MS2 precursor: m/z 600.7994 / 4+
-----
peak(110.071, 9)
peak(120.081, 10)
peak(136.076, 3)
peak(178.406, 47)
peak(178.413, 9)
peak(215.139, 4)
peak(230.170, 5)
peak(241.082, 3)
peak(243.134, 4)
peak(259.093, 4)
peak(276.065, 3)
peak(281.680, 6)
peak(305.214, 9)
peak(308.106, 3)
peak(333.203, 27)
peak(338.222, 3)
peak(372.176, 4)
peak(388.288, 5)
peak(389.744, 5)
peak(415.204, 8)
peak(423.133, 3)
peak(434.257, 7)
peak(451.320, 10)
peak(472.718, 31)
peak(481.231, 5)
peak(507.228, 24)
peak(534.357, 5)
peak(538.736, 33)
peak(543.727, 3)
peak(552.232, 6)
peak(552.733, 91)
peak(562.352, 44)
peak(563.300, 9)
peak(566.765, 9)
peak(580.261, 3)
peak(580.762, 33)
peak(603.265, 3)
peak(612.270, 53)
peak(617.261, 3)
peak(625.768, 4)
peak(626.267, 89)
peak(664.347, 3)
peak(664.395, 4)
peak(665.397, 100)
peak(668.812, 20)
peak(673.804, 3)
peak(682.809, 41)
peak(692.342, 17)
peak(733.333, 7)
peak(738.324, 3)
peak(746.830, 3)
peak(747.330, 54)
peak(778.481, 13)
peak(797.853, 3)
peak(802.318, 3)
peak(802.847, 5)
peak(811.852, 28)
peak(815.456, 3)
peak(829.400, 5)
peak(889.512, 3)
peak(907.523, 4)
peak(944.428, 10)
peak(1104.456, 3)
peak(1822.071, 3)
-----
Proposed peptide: [TMTpro]-EEEHDC[Carbamidomethyl]FLEEIMT[Dehydrated]K[TMTpro] (prob. 0.90)
Mods: a TMTpro tag on the N-terminus, carbamidomethylation on C6, dehydration on T13 and a TMTpro tag on K14; Formula: C92[13C]14H164N20[15N]4O34S2; Calculated mass: 2399.1634 Da; Error: +2.1 ppm; Explained intensity: 65%; Bond coverage: 13 of 13; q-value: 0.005; From protein: Inosine-5'-monophosphate dehydrogenase 2 (IMPDH2, P12268); Position in protein: 168-181; Protein's organism: Homo sapiens; Measured neutral mass: 2399.168 Da
Annotated peaks:
665.40	y3
552.73	b6^2
626.27	b7^2
747.33	b9^2
682.81	b8^2
472.72	b5^2
811.85	b10^2
333.20	y3^2
692.34	b3
778.48	y4
451.32	y1
120.08	imm(F)
944.43	b5
563.30	b2
110.07	imm(H)
305.21	intact tag
415.20	b4^2
434.26	b1
829.40	b4
534.36	y2
389.74	y4^2
802.85	b10-H2O^2
259.09	internal EE
907.52	y5
243.13	internal LE
372.18	internal LEE
215.14	internal LE-CO
617.26	b7-H2O^2
276.07	internal DC[Carbamidomethyl]
543.73	b6-H2O^2
308.11	internal C[Carbamidomethyl]F
423.13	internal DC[Carbamidomethyl]F
664.35	a3
673.80	b8-H2O^2
241.08	internal EE-H2O
738.32	b9-H2O^2
1104.46	b6
889.51	y5-H2O

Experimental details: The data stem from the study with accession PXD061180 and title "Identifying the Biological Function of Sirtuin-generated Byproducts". Organism of origin: Homo sapiens. Sample details: strain: HCT116; material: cell lysate; extract: soluble fraction after 48-58 °C heat gradient; multiplexed treatments: water control, O-acetyl-ADP-ribose, ADP-ribose, nicotinamide, NAD, AMP (1 mM each). Cleavage enzyme: trypsin. The fragmentation method was HCD, and the measurements were made on Orbitrap Fusion Lumos.